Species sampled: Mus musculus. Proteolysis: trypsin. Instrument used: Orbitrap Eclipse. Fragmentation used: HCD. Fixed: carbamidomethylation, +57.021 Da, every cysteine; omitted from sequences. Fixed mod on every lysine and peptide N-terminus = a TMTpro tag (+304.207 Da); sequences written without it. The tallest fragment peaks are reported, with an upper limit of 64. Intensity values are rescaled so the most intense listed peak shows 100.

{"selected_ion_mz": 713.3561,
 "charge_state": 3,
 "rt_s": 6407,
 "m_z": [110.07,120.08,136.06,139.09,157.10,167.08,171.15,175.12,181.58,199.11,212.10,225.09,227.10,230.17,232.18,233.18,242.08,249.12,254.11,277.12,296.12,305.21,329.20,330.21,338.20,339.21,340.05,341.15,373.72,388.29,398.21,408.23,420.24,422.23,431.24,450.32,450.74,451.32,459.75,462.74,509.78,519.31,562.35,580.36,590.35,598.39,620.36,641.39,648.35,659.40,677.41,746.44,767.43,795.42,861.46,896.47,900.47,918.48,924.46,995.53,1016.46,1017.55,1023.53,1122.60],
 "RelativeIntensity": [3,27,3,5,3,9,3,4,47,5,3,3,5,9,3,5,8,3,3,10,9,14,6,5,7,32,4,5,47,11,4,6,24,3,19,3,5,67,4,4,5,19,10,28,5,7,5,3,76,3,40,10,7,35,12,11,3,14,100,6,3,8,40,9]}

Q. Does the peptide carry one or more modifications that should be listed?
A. Yes; phosphorylation on S10.

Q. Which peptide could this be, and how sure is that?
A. DVEFEVVGDS(ph)PEK
Estimated confidence: firm

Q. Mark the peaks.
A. 451.32 [y1] | 580.36 [y2] | 677.41 [y3] | 339.21 [y3^2+] | 1016.46 [y6] | 420.24 [b1] | 519.31 [b2] | 648.35 [b3] | 795.42 [b4] | 924.46 [b5] | 1023.53 [b6] | 1122.60 [b7] | 562.35 [y2-H2O] | 659.40 [y3-H2O] | 330.21 [y3-H2O^2+] | 746.44 [y4-H3PO4] | 373.72 [y4-H3PO4^2+] | 861.46 [y5-H3PO4] | 431.24 [y5-H3PO4^2+] | 918.48 [y6-H3PO4] | 459.75 [y6-H3PO4^2+] | 1017.55 [y7-H3PO4] | 620.36 [a3] | 767.43 [a4] | 896.47 [a5] | 995.53 [a6] | 157.10 [int. VG] | 199.11 [int. PE-CO] | 227.10 [int. PE] | 249.12 [int. EF-CO] | 277.12 [int. EF] | 340.05 [int. GDS(ph)] | 120.08 [imm F] | 305.21 [cleaved tag]

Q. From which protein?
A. SUMO-activating enzyme subunit 2 (Uba2, Q9Z1F9), residues 539 to 551.

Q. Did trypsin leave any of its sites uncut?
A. No, none.

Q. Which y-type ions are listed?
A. y1, y2, y3 and y6.